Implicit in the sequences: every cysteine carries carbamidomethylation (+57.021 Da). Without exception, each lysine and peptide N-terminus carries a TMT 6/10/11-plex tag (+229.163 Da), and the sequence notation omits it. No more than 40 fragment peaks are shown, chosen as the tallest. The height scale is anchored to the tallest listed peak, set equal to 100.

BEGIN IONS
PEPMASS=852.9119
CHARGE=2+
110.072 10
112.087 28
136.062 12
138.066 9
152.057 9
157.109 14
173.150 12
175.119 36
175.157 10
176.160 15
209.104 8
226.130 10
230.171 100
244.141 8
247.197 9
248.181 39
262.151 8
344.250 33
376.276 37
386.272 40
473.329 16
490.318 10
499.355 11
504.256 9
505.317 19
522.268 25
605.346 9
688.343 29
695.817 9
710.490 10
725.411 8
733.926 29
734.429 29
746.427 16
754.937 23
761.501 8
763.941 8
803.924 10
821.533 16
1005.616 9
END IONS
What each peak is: y1 +R (175.119) | y2 +S (262.151) | y4 +PY (522.268) | b1 +R (386.272) | b2 +L (499.355) | y1-18 (157.109) | y2-18 (244.141) | y4-18 (504.256) | y6-98 (688.343) | b5-98 (821.533) | precursor-98^2 (803.924) | imm. R-17 (112.087) | whole tag (230.171)
Call: RLPRS(ph)PS(ph)PYSR
Probability correct: 90%
Other candidates: RLPRS(ph)PSPYS(ph)R, probability 10%
Same sequence; the site is what is uncertain.
PTMs: phosphorylation on S5 and phosphorylation on S7
Calculated monoisotopic mass: 1703.8113 Da
Mass error: -1.2 ppm
Bonds covered: 5 of 10
Neutral mass: 1703.809 Da

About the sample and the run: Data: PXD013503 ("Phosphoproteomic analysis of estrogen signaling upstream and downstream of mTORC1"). Material from Homo sapiens was analysed. Conditions of this sample: strain: MCF-7; material: cells; mixed conditions: estrogen; estrogen plus rapamycin. Instrument used: Q Exactive.